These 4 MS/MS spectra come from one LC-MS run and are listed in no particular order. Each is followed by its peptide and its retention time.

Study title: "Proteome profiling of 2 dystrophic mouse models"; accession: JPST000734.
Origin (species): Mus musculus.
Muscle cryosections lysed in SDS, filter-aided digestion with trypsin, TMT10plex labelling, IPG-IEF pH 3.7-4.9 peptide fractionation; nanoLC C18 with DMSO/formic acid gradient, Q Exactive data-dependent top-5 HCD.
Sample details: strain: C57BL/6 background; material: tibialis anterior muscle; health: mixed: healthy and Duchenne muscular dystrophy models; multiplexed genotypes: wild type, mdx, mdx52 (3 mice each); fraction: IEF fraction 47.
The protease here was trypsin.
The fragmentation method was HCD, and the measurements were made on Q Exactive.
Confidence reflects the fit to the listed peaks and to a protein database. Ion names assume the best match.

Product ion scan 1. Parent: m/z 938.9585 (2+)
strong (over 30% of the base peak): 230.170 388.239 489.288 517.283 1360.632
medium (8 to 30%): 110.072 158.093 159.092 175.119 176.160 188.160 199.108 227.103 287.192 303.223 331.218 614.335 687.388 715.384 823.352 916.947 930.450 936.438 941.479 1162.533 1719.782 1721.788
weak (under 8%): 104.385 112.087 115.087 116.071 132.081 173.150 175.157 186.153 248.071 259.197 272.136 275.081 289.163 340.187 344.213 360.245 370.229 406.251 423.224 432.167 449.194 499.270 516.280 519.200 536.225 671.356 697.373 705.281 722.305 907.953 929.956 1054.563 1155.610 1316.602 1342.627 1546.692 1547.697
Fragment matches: {"175.119": "y(1) +R", "289.163": "y(3) +GG", "449.194": "y(4) +C[+57.0215]", "536.225": "y(5) +S", "722.305": "y(6) +W", "823.352": "y(7) +T", "936.438": "y(8) +I", "1162.533": "y(10) +PE", "1360.632": "y(12) +PT", "1546.692": "y(14) +GE", "331.218": "b(1) +[+229.1629]-T", "388.239": "b(2) +G", "517.283": "b(3) +E", "614.335": "b(4) +P", "715.384": "b(5) +T", "941.479": "b(7) +PE", "1054.563": "b(8) +I", "1155.610": "b(9) +T", "158.093": "y(1)-NH3", "272.136": "y(3)-NH3", "432.167": "y(4)-NH3", "519.200": "y(5)-NH3", "705.281": "y(6)-NH3", "1342.627": "y(12)-H2O", "370.229": "b(2)-H2O", "499.270": "b(3)-H2O", "697.373": "b(5)-H2O", "303.223": "a(1)", "360.245": "a(2)", "489.288": "a(3)", "687.388": "a(5)", "929.956": "precursor-H2O(2+)", "930.450": "precursor-NH3(2+)", "199.108": "internal PT", "227.103": "internal EP", "248.071": "internal SC[+57.0215]", "275.081": "internal C[+57.0215]GG", "340.187": "internal PEI", "112.087": "immonium R-NH3", "159.092": "immonium W", "230.170": "tag ion", "1547.697": "y(14) isotope"}
Interpretation: [+229.1629]-TGEPTPEITWSC[+57.0215]GGR (99%)
tR = 41.0 min

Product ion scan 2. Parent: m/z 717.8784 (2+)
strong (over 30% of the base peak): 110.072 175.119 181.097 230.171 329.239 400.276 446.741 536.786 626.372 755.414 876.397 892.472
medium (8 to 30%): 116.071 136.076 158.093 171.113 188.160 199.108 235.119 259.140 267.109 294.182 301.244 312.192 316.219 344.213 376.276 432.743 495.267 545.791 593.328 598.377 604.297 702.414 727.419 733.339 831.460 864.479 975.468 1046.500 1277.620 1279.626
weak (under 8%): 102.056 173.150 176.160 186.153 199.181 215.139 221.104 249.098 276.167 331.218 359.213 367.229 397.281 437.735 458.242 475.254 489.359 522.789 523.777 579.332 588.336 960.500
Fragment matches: {"175.119": "y(1) +R", "276.167": "y(2) +T", "702.414": "y(6)", "831.460": "y(7) +E", "960.500": "y(8) +E", "344.213": "b(1) +[+229.1629]-N", "475.254": "b(2) +M", "604.297": "b(3) +E", "733.339": "b(4) +E", "876.397": "b(5) +E[+14.0157]", "975.468": "b(6) +V", "1046.500": "b(7) +A", "158.093": "y(1)-NH3", "259.140": "y(2)-NH3", "316.219": "a(1)", "102.056": "immonium E", "230.171": "tag ion"}
Interpretation: [+229.1629]-NMEEE[+14.0157]VAITR (90%)
tR = 40.2 min

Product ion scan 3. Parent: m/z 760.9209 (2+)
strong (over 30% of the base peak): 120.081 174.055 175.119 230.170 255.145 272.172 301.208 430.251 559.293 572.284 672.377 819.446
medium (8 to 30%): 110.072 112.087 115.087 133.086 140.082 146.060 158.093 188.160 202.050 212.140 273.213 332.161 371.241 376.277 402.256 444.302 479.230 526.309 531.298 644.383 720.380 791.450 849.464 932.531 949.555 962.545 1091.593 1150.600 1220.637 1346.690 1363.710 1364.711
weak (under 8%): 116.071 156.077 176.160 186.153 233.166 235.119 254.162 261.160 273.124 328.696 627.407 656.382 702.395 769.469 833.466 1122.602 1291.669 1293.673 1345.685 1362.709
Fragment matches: {"175.119": "y(1) +R", "272.172": "y(2) +P", "371.241": "y(3) +V", "702.395": "y(5) +LW[+31.9898]", "849.464": "y(6) +F", "962.545": "y(7) +L", "1091.593": "y(8) +E", "1220.637": "y(9) +E", "301.208": "b(1) +[+229.1629]-A", "430.251": "b(2) +E", "559.293": "b(3) +E", "672.377": "b(4) +L", "819.446": "b(5) +F", "932.531": "b(6) +L", "1150.600": "b(7) +W[+31.9898]", "158.093": "y(1)-NH3", "254.162": "y(2)-H2O", "255.145": "y(2)-NH3", "572.284": "y(4)-NH3", "273.213": "a(1)", "402.256": "a(2)", "531.298": "a(3)", "644.383": "a(4)", "791.450": "a(5)", "1122.602": "a(7)", "233.166": "internal LF-CO", "261.160": "internal LF", "332.161": "internal LW[+31.9898]", "479.230": "internal FLW[+31.9898]", "112.087": "immonium R-NH3", "120.081": "immonium F", "230.170": "tag ion"}
Interpretation: [+229.1629]-AEELFLW[+31.9898]VPR (90%)
tR = 58.0 min

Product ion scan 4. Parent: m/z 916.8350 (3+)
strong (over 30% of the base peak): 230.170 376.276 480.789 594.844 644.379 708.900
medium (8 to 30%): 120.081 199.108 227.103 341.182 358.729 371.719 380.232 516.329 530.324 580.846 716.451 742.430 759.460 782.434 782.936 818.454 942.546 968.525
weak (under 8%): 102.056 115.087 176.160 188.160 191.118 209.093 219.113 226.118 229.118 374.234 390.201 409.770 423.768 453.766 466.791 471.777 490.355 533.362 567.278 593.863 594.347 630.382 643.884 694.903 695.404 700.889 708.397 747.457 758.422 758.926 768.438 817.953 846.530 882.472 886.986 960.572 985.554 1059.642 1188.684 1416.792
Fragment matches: {"376.276": "y(1) +K[+229.1629]", "533.362": "y(2) +R[+0.9840]", "759.460": "y(4) +PE", "380.232": "y(4)(2+)", "985.554": "y(6) +PE", "390.201": "b(1) +[+229.1629]-C[+57.0215]", "747.457": "b(2) +K[+229.1629]", "374.234": "b(2)(2+)", "846.530": "b(3) +V", "423.768": "b(3)(2+)", "960.572": "b(4) +N", "480.789": "b(4)(2+)", "1059.642": "b(5) +V", "530.324": "b(5)(2+)", "1188.684": "b(6) +E", "594.844": "b(6)(2+)", "644.379": "b(7)(2+) +V", "1416.792": "b(8) +E", "708.900": "b(8)(2+)", "782.434": "b(9)(2+) +F", "817.953": "b(10)(2+) +A", "882.472": "b(11)(2+) +E", "742.430": "y(4)-NH3", "371.719": "y(4)-NH3(2+)", "968.525": "y(6)-NH3", "191.118": "internal FA-CO", "199.108": "internal EP-CO", "209.093": "internal EP-H2O", "219.113": "internal FA", "227.103": "internal EP", "229.118": "internal VE", "102.056": "immonium E", "120.081": "immonium F", "230.170": "tag ion", "782.936": "b(9)(2+) isotope", "818.454": "b(10)(2+) isotope"}
Interpretation: [+229.1629]-C[+57.0215]K[+229.1629]VNVEVEFAEPEPER[+0.9840]K[+229.1629] (90%)
tR = 42.7 min